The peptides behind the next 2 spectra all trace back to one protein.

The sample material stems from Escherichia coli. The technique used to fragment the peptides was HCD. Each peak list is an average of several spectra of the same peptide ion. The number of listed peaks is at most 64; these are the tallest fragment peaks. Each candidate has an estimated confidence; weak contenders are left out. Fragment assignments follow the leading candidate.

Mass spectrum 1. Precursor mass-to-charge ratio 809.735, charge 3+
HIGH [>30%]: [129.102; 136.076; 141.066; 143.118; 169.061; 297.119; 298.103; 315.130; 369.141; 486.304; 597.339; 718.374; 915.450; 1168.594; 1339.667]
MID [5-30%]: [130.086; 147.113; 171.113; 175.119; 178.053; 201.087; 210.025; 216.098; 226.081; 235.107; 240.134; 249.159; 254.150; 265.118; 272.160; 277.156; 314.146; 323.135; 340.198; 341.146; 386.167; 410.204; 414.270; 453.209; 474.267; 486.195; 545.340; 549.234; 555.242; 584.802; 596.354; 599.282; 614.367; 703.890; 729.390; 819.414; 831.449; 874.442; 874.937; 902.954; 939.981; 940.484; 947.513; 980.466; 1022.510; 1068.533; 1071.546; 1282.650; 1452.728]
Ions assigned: 1168.594 is y(10); 315.130 is b(3); 486.304 is y(4); 169.061 is b(2)-NH3; 136.076 is imm(Y); 369.141 is b(4)-NH3; 129.102 is y(1)-H2O; 297.119 is b(3)-H2O; 1339.667 is y(12); 915.450 is y(8); 298.103 is b(3)-NH3; 597.339 is y(5)-NH3; 718.374 is y(13)-NH3++; 143.118 is int. LG-CO; 254.150 is int. PK[+27.9949]; 341.146 is int. DQP; 386.167 is b(4); 584.802 is y(10)++; 340.198 is int. PNK; 614.367 is y(5); 940.484 is y(17)++ M+1; 314.146 is int. QGQ; 874.937 is y(16)-NH3++; 555.242 is int. PK[+27.9949]GED; 147.113 is y(1); 1071.546 is y(9); 201.087 is int. EA; 1282.650 is y(11); 249.159 is int. YL-CO; 939.981 is y(17)++; 1452.728 is y(13); 235.107 is int. AY; 729.390 is y(6); 874.442 is y(16)-H2O++; 130.086 is y(1)-NH3; 171.113 is int. LG; 277.156 is int. YL; 549.234 is b(5); 819.414 is y(15)++
Proposed peptide: ANEAYLQGQLGNPK[+27.9949]GEDQPNKK, probability 99%

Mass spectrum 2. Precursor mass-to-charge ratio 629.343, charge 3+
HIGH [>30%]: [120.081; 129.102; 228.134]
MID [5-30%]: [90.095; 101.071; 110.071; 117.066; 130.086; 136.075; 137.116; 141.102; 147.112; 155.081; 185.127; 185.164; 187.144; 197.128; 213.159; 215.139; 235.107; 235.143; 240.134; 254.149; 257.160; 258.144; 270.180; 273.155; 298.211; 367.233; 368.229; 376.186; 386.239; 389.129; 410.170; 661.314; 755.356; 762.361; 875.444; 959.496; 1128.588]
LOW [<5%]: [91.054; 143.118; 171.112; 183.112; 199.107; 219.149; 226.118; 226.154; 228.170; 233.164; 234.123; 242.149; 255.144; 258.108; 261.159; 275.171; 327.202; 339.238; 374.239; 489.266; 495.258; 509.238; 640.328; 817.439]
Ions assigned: 129.102 is y(1)-H2O; 120.081 is imm(F); 254.149 is int. PGV; 376.186 is b(3); 410.170 is int. FDF; 1128.588 is y(11); 258.144 is y(2)-NH3; 762.361 is y(7); 147.112 is y(1); 270.180 is int. GVI; 130.086 is y(1)-NH3; 101.071 is imm(Q); 257.160 is y(2)-H2O; 389.129 is int. TGDD; 875.444 is y(8); 367.233 is int. PGVI; 661.314 is y(6); 275.171 is y(2); 233.164 is a(2); 374.239 is y(3); 261.159 is b(2); 489.266 is y(4); 509.238 is int. FDFV
Proposed peptide: IFDFVK[+8.0142]PGVITGDDVQK, probability 99%

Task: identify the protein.
Fructose-bisphosphate aldolase class 2 (fbaA, P0AB71).

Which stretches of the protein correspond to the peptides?
IFDFVKPGVITGDDVQK (4-20), ANEAYLQGQLGNPKGEDQPNKK (306-327).

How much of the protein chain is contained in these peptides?
The peptides cover 39 of the 359 residues, i.e. 11%.